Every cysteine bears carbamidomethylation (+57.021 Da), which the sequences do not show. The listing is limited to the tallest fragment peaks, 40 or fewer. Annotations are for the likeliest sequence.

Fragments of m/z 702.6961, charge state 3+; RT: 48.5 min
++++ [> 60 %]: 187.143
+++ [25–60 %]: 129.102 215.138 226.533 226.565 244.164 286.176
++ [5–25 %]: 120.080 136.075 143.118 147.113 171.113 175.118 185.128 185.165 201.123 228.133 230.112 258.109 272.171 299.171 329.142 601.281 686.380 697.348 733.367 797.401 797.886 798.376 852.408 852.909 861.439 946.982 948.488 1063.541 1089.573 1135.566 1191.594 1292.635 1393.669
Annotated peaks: 147.11 y1, 244.16 y2, 686.38 y6, 1063.54 y9, 1191.59 y11, 1292.64 y12, 1393.67 y13, 697.35 y13++, 797.40 y15++, 215.14 b2, 286.18 b3, 129.10 y1-H2O, 852.41 y16-H2O++, 852.91 y16-NH3++, 187.14 a2, 143.12 internal AV-CO, 171.11 internal AV, 185.13 internal IA, 228.13 internal VQ, 230.11 internal TGA, 258.11 internal QE, 299.17 internal AVQ, 329.14 internal QEA, 136.08 immonium Y
Putative peptide: TIAVQEATTGADYVKENAPK - very high
Modified residues: none
Chemical formula: C91H148N24O33
Matched intensity: 69%
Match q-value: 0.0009
Measured neutral mass: 2105.066 Da
Residues the ladder does not order: T1-I2, V4-Q5, E6-A7, G10-A11, D12-V14, K15-A18

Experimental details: The sample: material: tomb wall material. The enzyme used for digestion was trypsin. The mass spectrometer used was Orbitrap Exploris 480, with HCD as the fragmentation method.